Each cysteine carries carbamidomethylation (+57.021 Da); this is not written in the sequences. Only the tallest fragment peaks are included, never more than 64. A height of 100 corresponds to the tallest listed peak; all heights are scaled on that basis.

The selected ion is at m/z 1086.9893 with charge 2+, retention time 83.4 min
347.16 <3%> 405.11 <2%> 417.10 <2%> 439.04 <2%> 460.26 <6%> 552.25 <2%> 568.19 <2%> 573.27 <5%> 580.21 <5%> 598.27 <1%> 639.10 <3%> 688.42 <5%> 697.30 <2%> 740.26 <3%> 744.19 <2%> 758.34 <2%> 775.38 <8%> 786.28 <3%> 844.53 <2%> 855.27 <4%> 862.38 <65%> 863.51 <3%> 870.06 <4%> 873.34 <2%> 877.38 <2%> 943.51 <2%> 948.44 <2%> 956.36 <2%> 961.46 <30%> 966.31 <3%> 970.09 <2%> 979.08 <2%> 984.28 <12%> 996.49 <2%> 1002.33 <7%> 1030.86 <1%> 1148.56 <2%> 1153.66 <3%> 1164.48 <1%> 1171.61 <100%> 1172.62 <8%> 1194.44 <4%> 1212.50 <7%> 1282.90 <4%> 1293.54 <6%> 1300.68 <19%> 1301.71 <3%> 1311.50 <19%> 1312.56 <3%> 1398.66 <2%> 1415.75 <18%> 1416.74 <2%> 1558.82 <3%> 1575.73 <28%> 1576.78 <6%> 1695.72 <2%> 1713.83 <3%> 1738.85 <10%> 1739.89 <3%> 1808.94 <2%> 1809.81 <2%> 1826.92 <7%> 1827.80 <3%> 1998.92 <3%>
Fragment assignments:
y3	347.16
y4	460.26
y5	573.27
y6	688.42
y7	775.38
y8	862.38
y9	961.46
y11	1171.61
y12	1300.68
y13	1415.75
y14	1575.73
y15	1738.85
y15++	870.06
y17++	979.08
b5	598.27
b7	873.34
b8	1002.33
b10	1212.50
b11	1311.50
b15	1713.83
b16	1826.92
b18	1998.92
y8-H2O	844.53
y9-H2O	943.51
y11-H2O	1153.66
y14-NH3	1558.82
b4-H2O	417.10
b5-H2O	580.21
b6-H2O	740.26
b7-H2O	855.27
b8-H2O	984.28
b10-H2O	1194.44
b11-H2O	1293.54
b15-H2O	1695.72
b16-H2O	1808.94
y8 13C	863.51
y11 13C	1172.62
y12 13C	1301.71
b11 13C	1312.56
y13 13C	1416.74
y14 13C	1576.78
y15 13C	1739.89
b16 13C	1827.80
Likeliest peptide: ESFAYCDEPIVSSDIIGDR - 0.99
Modified residues: only the fixed ones; Molecular formula: C93H141N23O35S; Monoisotopic mass: 2171.9681 Da; Matched intensity: 91%; Bond coverage: 14 of 18; Source protein: Glyceraldehyde-3-phosphate dehydrogenase (gap, Q602B4); Position in protein: 271-289; Species: Mesomycoplasma hyopneumoniae; Peptide ends: one end was not made by the enzyme; Residues the ladder does not order: E1-S2, F3-A4, P9-I10, G17-D18

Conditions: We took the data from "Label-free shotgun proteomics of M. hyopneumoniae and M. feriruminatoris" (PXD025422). Species listed for the study: Mesomycoplasma hyopneumoniae 232 and Mycoplasma feriruminatoris. Sample details: strain: 232; material: cells; medium: Hayflick medium without glucose with 0.5% sodium pyruvate; time: 48 h growth. Digestion of the proteins employed trypsin. How were the spectra acquired? On LTQ Orbitrap Velos, using CID. Expect fragment mass errors of up to 0.5 m/z.